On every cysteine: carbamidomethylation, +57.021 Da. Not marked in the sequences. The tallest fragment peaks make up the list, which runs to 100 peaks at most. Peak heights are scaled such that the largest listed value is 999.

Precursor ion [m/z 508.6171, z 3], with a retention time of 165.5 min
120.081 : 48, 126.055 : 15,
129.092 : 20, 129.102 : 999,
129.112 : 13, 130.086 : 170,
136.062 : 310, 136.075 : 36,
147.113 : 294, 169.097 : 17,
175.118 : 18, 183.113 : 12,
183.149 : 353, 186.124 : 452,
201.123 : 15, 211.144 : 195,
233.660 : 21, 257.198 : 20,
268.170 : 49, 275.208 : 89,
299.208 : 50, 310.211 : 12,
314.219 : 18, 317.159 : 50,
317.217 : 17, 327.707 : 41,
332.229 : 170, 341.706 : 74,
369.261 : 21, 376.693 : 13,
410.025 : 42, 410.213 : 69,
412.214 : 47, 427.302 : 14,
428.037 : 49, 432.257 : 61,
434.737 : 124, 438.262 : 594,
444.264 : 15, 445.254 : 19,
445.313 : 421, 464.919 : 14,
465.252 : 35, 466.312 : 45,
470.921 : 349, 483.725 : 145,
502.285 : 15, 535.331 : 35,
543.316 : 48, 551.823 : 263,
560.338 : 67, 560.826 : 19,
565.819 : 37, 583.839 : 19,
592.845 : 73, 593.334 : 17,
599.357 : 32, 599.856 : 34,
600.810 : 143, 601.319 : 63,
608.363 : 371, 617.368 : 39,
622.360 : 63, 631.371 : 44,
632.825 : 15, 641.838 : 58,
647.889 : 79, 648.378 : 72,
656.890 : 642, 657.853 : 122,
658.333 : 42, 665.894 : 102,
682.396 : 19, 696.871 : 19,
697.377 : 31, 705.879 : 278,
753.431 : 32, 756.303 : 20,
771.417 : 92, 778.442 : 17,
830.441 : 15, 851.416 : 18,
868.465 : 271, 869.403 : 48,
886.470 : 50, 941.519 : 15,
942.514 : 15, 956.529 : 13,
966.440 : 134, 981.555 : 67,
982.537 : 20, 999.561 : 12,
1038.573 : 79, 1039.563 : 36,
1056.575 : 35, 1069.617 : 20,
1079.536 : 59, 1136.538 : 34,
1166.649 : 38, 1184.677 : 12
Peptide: IPLVRS(ph)FADIGKK
Confidence: fair, 75%
Also possible: IPIVRS(ph)FADIGKK [speculative, 25%]
Leucine and isoleucine cannot be told apart here.
Measured neutral mass: 1522.829 Da
Peak assignments, assuming the first:
ion	m/z
y1	147.113
y2	275.208
y3	332.229
y4	445.313
y5	560.338
y6	631.371
y7	778.442
y10(2+)	600.810
y12(2+)	705.879
y12(3+)	470.921
b2	211.144
b9	1079.536
y1-H2O	129.102
y1-NH3	130.086
y2-H2O	257.198
y3-H2O	314.219
y4-H2O	427.302
y5-NH3	543.316
y9-H3PO4(2+)	502.285
y10-H3PO4(2+)	551.823
y11-H3PO4(2+)	608.363
y12-H3PO4(2+)	656.890
y12-H2O(2+)	696.871
b9-H3PO4	981.555
a2	183.149
int(IGK)	299.208
int(PLV)	310.211
int(LVR)	369.261
int(PLVR)	466.312
immonium F	120.081
immonium R	129.112
y12-H2O(2+)+i	697.377

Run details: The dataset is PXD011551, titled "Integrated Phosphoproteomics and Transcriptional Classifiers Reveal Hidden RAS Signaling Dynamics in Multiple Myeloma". The sample comes from Homo sapiens. The sample: health: multiple myeloma; strain: AMO-1; extract: phosphopeptide enrichment (Fe3+-IMAC). Peptides were produced with trypsin as the protease. Mass spectrometer Q Exactive Plus, fragmentation HCD.